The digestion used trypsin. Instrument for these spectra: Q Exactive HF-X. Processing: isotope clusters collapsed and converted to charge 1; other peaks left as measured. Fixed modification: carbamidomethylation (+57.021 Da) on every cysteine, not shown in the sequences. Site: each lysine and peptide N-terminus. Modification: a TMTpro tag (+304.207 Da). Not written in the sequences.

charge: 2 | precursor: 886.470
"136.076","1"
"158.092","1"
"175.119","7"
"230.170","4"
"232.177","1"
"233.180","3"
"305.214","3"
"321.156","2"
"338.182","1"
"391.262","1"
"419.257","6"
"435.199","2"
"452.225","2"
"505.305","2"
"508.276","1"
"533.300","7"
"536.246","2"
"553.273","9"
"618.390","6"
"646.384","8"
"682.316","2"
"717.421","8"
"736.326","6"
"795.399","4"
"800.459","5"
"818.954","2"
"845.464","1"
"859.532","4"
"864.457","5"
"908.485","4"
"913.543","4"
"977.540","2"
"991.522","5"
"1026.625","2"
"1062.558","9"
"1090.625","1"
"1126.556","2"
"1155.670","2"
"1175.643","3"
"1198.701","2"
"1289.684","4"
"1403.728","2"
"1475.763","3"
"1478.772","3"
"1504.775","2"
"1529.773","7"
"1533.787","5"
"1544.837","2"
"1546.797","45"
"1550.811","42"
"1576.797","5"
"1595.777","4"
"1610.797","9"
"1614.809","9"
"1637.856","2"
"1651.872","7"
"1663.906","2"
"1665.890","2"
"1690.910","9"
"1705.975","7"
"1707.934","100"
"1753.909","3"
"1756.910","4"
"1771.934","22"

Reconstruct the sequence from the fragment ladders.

The precursor appears at m/z 886.470 with charge 2+; its neutral mass is 1770.925 Da.

Starting from water plus a proton (19.018), the y series reads from the C-terminus:
y1 175.119: +156.101 = R
y2 338.182: +163.063 = Y
y3 452.225: +114.043 = N
y4 553.273: +101.048 = T
y5 682.316: +129.043 = E
y6 795.399: +113.083 = L/I
y7 908.485: +113.086 = L/I
y9 1126.556: +218.071 = a gap (could be A + M(+15.99), or M + S, in either order)
Taking the last y ion from MH+ leaves 645.38 = a gap that this step does not resolve

For the b series, read from the N-terminus and start from a proton (1.007):
b1 419.257: +418.250 = N with the terminal +304.21
b2 533.300: +114.043 = N
b3 646.384: +113.084 = L/I
b4 717.421: +71.037 = A
b5 864.457: +147.036 = M(+15.99)
b6 977.540: +113.083 = L/I
b7 1090.625: +113.085 = L/I

The matched sequence, NNIAM(ox)ILETNYR, has a theoretical mass of 1770.926 Da. The ladders do not distinguish L from I.

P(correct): 99%
What each peak is:
mz,ion
136.076,immonium Y
158.092,y1-NH3
175.119,y1
305.214,cleaved tag
321.156,y2-NH3
338.182,y2
391.262,a1
419.257,b1
435.199,y3-NH3
452.225,y3
505.305,a2
533.300,b2
536.246,y4-NH3
553.273,y4
618.390,a3
646.384,b3
682.316,y5
717.421,b4
795.399,y6
800.459,b5-CH4SO
864.457,b5
908.485,y7
913.543,b6-CH4SO
977.540,b6
991.522,y8-CH4SO
1026.625,b7-CH4SO
1062.558,y9-CH4SO
1090.625,b7
1126.556,y9
1155.670,b8-CH4SO
1175.643,y10-CH4SO
1289.684,y11-CH4SO
1771.934,precursor